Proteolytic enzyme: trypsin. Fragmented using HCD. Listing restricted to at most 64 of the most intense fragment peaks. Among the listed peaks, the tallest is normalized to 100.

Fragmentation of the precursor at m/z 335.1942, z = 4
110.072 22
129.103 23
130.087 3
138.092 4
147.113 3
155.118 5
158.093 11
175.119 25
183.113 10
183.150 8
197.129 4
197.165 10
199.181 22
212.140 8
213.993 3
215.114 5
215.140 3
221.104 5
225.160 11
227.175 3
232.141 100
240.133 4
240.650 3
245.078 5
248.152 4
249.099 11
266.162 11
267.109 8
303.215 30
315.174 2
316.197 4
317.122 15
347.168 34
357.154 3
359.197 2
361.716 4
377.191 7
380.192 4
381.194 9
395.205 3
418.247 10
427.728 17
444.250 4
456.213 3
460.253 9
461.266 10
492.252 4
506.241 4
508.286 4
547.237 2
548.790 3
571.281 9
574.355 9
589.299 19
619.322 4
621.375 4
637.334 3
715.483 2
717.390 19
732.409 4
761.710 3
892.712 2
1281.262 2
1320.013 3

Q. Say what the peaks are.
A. [(232.141, "y2"), (347.168, "y3"), (175.119, "y1"), (110.072, "H immonium"), (199.181, "internal-LL-CO"), (589.299, "y5"), (717.390, "y6"), (427.728, "y7^2"), (266.162, "internal-HK"), (158.093, "y1-NH3"), (249.099, "internal-EH-H2O"), (225.160, "b2-NH3"), (571.281, "y5-H2O"), (460.253, "y4"), (267.109, "internal-EH"), (215.114, "y2-NH3"), (508.286, "internal-LEHK"), (380.192, "internal-LEH"), (492.252, "y8^2"), (621.375, "b5"), (548.790, "y9^2"), (227.175, "internal-LL"), (395.205, "internal-EHK"), (359.197, "y6^2")]

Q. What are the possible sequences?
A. KLLEHKEIDGR
Match confidence: 0.99

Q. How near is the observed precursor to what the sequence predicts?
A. Calculated m/z: 335.1939; error: +1.0 ppm.

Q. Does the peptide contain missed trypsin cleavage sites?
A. Missed after K1 and K6; count 2.

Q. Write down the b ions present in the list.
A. b5.